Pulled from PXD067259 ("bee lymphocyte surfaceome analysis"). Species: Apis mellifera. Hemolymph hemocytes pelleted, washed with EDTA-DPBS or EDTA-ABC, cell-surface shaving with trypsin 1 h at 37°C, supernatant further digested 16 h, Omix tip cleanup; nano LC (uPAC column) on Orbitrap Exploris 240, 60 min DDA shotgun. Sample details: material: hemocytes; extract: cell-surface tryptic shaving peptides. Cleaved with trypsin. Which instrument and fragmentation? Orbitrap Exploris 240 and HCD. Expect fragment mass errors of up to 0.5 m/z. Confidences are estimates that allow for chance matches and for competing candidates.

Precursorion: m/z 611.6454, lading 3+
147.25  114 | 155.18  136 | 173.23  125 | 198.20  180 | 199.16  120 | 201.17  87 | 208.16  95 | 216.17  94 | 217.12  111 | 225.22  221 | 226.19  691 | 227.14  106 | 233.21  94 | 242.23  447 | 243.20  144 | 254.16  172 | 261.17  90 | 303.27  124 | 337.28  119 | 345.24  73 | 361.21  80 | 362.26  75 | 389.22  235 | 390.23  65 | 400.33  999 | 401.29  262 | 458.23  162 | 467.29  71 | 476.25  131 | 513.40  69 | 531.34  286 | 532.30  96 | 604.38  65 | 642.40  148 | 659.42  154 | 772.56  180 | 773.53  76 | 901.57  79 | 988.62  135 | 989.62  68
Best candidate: LQPQYSQSELQMPGVK
Posterior probability: 99%
Theoretical neutral mass: 1831.9138 Da; Precursor mass error: +0.3 ppm; Cleavages seen: 10 of 15; Protein's organism: Apis mellifera; Measured neutral mass: 1831.914 Da; Order not fixed by the main ion series: L1-Q2, P3-Q4, Y5-Q7, G14-V15
Identified fragments: 147.25 -> y_1 | 225.22 -> b_2-17 | 242.23 -> b_2 | 303.27 -> y_3 | 400.33 -> y_4 | 401.29 -> y_4 M+1 | 467.29 -> b_4 | 513.40 -> y_5-18 | 531.34 -> y_5 | 532.30 -> y_5 M+1 | 642.40 -> y_6-17 | 659.42 -> y_6 | 772.56 -> y_7 | 773.53 -> y_7 M+1 | 901.57 -> y_8 | 988.62 -> y_9 | 989.62 -> y_9 M+1